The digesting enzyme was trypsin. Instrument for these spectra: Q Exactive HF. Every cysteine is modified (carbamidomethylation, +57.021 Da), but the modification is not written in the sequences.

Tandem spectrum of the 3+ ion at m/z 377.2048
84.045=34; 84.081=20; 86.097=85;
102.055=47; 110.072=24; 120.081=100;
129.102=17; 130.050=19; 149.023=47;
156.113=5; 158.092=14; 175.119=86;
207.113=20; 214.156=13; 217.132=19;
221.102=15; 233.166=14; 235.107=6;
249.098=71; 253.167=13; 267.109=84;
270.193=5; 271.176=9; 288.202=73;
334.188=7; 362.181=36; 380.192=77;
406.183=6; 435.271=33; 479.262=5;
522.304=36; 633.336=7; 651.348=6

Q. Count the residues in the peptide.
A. Peptide length = 9 residues.

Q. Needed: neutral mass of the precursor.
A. Neutral mass: 1128.593 Da; formula: (m/z − 1.00728) × 3.

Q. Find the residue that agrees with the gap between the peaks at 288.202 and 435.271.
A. With a residue mass of 147.068, phenylalanine (F) matches the gap of 147.069.

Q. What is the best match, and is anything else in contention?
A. {"EHIVESFIR": "secure, 99%"}

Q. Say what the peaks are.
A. 84.045 [imm(E-H2O)]; 86.097 [imm(L/I)]; 102.055 [a1]; 110.072 [imm(H)]; 120.081 [imm(F)]; 158.092 [y1-NH3]; 175.119 [y1]; 207.113 [int(SF-CO)]; 235.107 [int(SF)]; 249.098 [b2-H2O]; 267.109 [b2]; 270.193 [y2-H2O]; 271.176 [y2-NH3]; 288.202 [y2]; 334.188 [y8^3+]; 362.181 [b3-H2O]; 380.192 [b3]; 435.271 [y3]; 479.262 [b4]; 522.304 [y4]; 633.336 [y5-H2O]; 651.348 [y5]